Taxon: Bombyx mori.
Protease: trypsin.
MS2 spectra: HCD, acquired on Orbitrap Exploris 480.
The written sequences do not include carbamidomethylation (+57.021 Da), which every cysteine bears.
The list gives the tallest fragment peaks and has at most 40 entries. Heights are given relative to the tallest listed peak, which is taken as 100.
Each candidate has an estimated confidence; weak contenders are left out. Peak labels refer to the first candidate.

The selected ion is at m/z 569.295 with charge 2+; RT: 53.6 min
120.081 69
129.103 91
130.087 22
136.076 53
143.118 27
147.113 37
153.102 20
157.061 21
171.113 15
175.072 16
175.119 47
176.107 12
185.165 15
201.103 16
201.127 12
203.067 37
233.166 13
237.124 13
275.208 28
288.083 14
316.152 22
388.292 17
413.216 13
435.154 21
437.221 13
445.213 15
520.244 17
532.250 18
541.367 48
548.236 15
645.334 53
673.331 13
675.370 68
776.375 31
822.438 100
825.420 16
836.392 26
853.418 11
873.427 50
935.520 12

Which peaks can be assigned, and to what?
y1 147.11
y2 275.21
y3 388.29
y6 675.37
y7 822.44
y8 935.52
b2 203.07
b3 316.15
b5 520.24
y1-H2O 129.10
y1-NH3 130.09
b4-H2O 445.21
a2 175.07
internal GDD 288.08
internal FGDD 435.15
imm(F) 120.08

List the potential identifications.
1. SDIFGDDLKK [secure]